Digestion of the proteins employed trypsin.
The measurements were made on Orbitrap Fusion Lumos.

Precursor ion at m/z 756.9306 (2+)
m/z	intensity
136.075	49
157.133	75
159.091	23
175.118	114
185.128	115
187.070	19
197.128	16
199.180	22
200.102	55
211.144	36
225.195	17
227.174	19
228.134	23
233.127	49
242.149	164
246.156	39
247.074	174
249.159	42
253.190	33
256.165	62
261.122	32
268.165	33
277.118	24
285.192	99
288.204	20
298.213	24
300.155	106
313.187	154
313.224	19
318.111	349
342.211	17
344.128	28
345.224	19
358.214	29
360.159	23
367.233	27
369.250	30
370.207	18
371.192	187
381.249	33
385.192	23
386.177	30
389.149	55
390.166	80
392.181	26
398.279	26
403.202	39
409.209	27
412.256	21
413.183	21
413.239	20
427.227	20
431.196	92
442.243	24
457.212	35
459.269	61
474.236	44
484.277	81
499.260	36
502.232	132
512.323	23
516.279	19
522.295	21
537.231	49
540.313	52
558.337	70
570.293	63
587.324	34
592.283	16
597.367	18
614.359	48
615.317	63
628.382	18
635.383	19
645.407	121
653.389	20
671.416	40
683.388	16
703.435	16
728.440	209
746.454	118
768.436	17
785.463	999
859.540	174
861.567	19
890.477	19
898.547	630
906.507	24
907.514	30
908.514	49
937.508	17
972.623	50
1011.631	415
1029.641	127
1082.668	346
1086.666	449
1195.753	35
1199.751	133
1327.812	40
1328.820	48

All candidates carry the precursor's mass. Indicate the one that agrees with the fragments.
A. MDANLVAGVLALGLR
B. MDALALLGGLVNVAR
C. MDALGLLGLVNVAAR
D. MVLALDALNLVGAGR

Best fit: B

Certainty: 99%
Annotated peaks: 785.463 = y8 | 898.547 = y9 | 1011.631 = y10 | 318.111 = b3 | 1082.668 = y11 | 728.440 = y7 | 371.192 = int DALA | 247.074 = b2 | 313.187 = int VNV | 502.232 = b5 | 185.128 = int AL | 175.118 = y1 | 300.155 = int DAL | 431.196 = b4 | 157.133 = int AL-CO | 558.337 = y5 | 615.317 = b6 | 256.165 = int ALA | 459.269 = y4 | 474.236 = a5 | 671.416 = y6 | 246.156 = y2 | 403.202 = a4 | 1195.753 = y12 | 587.324 = a6 | 369.250 = int ALAL | 298.213 = int LAL | 442.243 = y4-NH3 | 228.134 = int LGG | 199.180 = int LL-CO | 413.183 = b4-H2O | 187.070 = int DA | 227.174 = int LL | 345.224 = y3 | 768.436 = y8-NH3